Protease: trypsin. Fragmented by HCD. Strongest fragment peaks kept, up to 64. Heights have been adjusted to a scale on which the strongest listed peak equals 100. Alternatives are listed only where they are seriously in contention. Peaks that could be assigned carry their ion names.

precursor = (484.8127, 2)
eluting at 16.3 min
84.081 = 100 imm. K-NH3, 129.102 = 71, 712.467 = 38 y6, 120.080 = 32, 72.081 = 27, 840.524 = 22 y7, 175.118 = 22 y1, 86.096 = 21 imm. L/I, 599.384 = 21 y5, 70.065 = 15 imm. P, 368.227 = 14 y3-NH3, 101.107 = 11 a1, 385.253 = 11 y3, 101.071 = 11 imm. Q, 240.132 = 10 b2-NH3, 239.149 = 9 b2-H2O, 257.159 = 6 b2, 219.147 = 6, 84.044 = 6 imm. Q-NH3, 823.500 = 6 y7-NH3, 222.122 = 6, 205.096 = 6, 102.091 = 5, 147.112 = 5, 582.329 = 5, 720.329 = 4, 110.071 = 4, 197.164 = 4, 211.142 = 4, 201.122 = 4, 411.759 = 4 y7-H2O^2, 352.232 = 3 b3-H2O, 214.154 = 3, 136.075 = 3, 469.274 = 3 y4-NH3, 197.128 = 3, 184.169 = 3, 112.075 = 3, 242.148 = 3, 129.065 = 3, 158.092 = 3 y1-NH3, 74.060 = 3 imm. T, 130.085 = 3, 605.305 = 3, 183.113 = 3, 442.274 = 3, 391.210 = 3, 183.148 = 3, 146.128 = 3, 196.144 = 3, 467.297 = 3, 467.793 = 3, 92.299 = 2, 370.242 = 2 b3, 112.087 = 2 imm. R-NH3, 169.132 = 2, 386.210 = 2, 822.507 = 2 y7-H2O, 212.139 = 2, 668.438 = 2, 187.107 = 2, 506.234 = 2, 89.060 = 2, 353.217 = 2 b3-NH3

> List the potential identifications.
* KQLLTPLR (very likely)

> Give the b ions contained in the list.
b2 and b3.

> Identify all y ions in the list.
y1, y3, y5, y6 and y7.